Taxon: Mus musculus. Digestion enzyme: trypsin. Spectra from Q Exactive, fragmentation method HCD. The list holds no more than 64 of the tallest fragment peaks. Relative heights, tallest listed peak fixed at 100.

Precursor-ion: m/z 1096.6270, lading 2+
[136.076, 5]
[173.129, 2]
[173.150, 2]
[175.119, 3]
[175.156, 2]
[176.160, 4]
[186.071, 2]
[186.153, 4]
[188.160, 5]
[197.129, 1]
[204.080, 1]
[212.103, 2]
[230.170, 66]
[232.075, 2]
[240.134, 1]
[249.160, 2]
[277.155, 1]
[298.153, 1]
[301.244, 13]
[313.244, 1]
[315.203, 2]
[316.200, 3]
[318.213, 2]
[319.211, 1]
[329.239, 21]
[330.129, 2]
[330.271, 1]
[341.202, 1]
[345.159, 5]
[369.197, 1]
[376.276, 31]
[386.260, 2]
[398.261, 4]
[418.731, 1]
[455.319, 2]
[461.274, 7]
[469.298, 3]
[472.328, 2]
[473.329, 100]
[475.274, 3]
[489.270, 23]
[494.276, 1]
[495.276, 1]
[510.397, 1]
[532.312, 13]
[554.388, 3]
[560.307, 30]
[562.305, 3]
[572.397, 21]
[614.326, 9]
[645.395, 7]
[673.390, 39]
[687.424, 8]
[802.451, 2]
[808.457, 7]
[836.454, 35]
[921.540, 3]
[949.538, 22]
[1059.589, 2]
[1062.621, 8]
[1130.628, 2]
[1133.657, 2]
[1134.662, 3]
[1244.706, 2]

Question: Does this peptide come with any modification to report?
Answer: Yes, this peptide has a TMT 6/10/11-plex tag on the N-terminus, carbamidomethylation on C2 and a TMT 6/10/11-plex tag on K16.

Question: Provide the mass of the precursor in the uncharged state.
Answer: 2191.239 Da, obtained as 2 × (m/z − 1.00728).

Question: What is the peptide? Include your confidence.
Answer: (+229.16)-VC(+57.02)ALYILAGTVDDVPK(+229.16), confident, 99%

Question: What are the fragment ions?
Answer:
y1 +K(+229.16) 376.276
y2 +P 473.329
y3 +V 572.397
y4 +D 687.424
y5 +D 802.451
y8 +GTV 1059.589
y9 +A 1130.628
b1 +(+229.16)-V 329.239
b2 +C(+57.02) 489.270
b3 +A 560.307
b4 +L 673.390
b5 +Y 836.454
b6 +I 949.538
b7 +L 1062.621
b8 +A 1133.657
y2-H2O 455.319
y3-H2O 554.388
y13-NH3²⁺ 808.457
a1 301.244
a2 461.274
a3 532.312
a4 645.395
a6 921.540
internal VP 197.129
internal C(+57.02)A-CO 204.080
internal C(+57.02)A 232.075
internal LY-CO 249.160
internal LY 277.155
internal VDD 330.129
internal C(+57.02)AL 345.159
immonium Y 136.076
intact tag 230.170
b8 M+1 1134.662

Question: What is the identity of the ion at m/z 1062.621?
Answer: m/z: 1062.621 | Ion: b7 | Description: the first 7 residues (VCALYIL), charge 1+

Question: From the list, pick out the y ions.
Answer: y1, y2, y3, y4, y5, y8 and y9.

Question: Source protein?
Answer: Malectin (Mlec, Q6ZQI3), residues 204 to 219.

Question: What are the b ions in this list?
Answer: b1, b2, b3, b4, b5, b6, b7 and b8.